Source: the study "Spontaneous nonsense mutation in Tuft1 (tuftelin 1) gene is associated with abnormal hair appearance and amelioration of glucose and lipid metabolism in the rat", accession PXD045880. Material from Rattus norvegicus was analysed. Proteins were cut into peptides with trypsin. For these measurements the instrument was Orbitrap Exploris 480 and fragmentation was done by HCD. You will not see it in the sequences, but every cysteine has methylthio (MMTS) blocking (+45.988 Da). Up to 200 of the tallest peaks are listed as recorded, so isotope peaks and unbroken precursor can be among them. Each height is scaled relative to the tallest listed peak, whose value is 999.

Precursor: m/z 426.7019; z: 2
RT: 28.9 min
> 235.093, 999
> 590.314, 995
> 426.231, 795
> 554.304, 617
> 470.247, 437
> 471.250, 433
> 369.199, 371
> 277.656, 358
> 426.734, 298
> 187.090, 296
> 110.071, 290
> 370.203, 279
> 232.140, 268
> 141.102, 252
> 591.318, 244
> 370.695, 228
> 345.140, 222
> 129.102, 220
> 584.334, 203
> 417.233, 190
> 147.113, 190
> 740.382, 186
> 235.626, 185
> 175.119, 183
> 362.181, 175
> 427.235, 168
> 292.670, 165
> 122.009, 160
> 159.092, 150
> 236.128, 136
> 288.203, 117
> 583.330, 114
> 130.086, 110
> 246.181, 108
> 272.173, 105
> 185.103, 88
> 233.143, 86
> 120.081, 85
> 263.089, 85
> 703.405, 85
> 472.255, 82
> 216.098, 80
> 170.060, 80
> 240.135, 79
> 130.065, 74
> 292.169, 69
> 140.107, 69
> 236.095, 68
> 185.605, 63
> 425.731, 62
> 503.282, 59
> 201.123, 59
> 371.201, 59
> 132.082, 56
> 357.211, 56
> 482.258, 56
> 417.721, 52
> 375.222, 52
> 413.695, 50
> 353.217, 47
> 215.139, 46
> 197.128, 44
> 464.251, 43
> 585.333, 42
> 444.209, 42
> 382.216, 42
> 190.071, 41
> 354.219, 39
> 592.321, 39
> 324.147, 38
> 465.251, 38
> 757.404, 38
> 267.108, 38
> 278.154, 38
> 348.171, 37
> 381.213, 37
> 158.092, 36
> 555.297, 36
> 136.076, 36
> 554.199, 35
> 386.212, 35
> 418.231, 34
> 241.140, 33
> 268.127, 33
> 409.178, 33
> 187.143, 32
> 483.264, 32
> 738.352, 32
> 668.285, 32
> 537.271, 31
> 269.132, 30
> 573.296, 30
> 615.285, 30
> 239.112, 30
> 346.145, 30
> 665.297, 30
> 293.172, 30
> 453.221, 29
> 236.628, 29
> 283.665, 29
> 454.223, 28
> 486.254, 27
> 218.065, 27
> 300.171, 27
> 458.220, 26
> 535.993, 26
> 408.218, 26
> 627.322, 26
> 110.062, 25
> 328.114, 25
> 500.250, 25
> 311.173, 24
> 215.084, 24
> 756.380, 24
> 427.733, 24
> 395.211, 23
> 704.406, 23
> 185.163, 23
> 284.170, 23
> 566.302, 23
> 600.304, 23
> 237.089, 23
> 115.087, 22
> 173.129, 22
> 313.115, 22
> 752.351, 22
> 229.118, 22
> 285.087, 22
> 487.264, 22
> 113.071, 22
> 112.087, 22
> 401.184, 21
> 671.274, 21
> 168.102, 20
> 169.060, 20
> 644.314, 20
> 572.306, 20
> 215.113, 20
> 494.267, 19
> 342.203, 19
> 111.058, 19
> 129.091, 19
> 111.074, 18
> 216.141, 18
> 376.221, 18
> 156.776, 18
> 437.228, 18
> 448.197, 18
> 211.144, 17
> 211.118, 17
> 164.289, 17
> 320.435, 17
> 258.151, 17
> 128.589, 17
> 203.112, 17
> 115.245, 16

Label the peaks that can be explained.
y1+ +K = 147.113; y2+ +V = 246.181; y3+ +E = 375.222; y4+ +Q = 503.282; y5+ +S = 590.314; y6+ +L = 703.405; b2+ +CL = 263.089; y1-H2O+ = 129.102; y1-NH3+ = 130.086; y3-H2O+ = 357.211; y4-NH3+ = 486.254; y5-H2O+ = 572.306; a1+ = 122.009; a2+ = 235.093; int(SQE) = 345.140; int(SQEV) = 444.209; a2+ isotope = 236.095; int(SQE) isotope = 346.145; y3+ isotope = 376.221; y5+ isotope = 591.318; y5+ 2nd isotope = 592.321; y6+ isotope = 704.406

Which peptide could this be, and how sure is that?
CLSQEVK
Match probability: 0.99

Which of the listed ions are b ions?
b2.

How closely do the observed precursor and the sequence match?
Calculated m/z: 426.7013; error: +1.3 ppm.

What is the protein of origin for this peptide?
Rab GTPase-binding effector protein 2 (Rabep2, Q62835), residues 357 to 363.

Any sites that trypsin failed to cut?
No missed sites.